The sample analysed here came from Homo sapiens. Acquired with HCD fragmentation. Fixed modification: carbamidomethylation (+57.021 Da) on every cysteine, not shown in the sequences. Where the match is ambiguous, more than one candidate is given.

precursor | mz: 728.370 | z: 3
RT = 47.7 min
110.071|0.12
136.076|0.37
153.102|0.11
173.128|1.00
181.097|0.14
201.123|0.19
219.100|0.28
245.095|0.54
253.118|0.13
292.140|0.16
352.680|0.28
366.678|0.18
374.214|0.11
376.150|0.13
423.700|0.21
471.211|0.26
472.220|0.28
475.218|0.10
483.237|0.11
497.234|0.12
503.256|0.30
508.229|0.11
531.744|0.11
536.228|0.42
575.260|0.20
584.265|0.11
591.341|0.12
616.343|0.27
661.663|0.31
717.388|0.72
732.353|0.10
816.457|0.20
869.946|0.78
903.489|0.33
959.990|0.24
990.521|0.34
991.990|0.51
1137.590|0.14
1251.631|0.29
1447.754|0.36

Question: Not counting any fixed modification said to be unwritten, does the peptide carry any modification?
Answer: Yes, it carries oxidation on M4.

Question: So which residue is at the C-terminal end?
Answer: Arginine, symbol R.

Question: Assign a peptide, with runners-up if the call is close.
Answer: SIPM(ox)PGHPVNFSSVTLEQAR, near certain

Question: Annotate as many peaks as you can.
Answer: 374.214 = y3, 503.256 = y4, 616.343 = y5, 717.388 = y6, 816.457 = y7, 903.489 = y8, 990.521 = y9, 1137.590 = y10, 1251.631 = y11, 1447.754 = y13, 869.946 = y16^2, 991.990 = y18^2, 661.663 = y18^3, 201.123 = b2, 959.990 = y18-CH4SO^2, 173.128 = a2, 245.095 = internal-PM(ox), 292.140 = internal-PGH, 536.228 = internal-PM(ox)PGH, 110.071 = immonium H